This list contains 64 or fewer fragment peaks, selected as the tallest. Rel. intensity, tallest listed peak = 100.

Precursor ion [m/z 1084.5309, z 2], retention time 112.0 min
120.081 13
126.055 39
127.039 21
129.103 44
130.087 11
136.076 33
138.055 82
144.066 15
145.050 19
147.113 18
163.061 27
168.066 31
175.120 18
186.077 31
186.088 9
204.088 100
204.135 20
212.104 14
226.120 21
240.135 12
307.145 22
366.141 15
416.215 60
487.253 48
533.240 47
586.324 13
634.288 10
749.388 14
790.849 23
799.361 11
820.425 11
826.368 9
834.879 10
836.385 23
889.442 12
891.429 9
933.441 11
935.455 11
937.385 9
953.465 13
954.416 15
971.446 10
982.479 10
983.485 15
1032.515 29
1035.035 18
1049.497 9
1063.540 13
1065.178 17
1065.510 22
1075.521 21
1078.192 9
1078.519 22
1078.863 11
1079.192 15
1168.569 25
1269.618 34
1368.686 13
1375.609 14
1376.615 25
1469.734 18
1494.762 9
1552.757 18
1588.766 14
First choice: EKYGQWQEALVTTTPEC(cam)K (90%)
Formula: C95H146N24O32S; Bonds covered: 6 of 17; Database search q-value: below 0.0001; Taxon: Bombyx mori; Order not fixed by the main ion series: E1-L10, P15-E16
Matched peaks: y1-H2O at 129.10 | y1-NH3 at 130.09 | immonium Y at 136.08 | y1 at 147.11 | b2-H2O at 240.14 | y2 at 307.15 | y4 at 533.24 | y5 at 634.29 | y7 at 836.39 | y8 at 935.46 | parent-H2O++ at 1075.52

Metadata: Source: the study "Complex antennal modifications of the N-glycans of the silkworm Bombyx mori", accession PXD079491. Origin (species): Bombyx mori. Sample details: extract: HILIC glycopeptide enrichment, trypsin in-solution digest. Cleavage enzyme: trypsin. Setup: Q Exactive HF, HCD.